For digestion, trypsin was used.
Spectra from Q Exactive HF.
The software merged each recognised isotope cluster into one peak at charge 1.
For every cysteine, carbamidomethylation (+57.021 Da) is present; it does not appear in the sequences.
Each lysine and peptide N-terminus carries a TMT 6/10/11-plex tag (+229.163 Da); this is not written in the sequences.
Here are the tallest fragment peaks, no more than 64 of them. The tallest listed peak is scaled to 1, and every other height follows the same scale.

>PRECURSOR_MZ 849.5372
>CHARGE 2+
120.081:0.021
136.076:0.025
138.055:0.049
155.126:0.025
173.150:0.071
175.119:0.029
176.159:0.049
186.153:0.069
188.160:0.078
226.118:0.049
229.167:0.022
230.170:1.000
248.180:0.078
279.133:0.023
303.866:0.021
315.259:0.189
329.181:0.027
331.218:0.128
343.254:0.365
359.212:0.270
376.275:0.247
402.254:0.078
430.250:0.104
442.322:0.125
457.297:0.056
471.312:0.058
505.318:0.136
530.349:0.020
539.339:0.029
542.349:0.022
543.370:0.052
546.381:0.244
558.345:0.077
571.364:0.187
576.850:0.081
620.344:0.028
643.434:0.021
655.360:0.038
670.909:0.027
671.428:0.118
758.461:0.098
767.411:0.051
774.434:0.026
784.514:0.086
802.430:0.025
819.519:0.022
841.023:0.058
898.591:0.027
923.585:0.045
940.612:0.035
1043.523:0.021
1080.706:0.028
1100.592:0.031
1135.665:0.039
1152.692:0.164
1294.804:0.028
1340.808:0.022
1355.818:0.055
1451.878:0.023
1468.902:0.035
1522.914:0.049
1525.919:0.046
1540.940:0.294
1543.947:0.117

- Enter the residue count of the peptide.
  Its length is 11 residues.

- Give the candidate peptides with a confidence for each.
  1) INTLIRPDGLK (very high)

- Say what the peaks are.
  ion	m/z
y_1	376.275
y_3	546.381
y_5	758.461
y_10	1355.818
b_1	343.254
b_2	457.297
b_3	558.345
b_4	671.428
b_5	784.514
b_6	940.612
b_8	1152.692
b_8++	576.850
y_7-H2O++	505.318
b_6-NH3	923.585
b_8-NH3	1135.665
a_1	315.259
a_3	530.349
a_4	643.434
p-NH3++	841.023
int(NTL)	329.181
tag ion	230.170

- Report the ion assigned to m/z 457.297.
  Assignment for m/z 457.297: b_2, i.e. the first 2 residues (IN), charge 1+.

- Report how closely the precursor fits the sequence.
  theoretical_mz=849.5375; error=-0.4 ppm.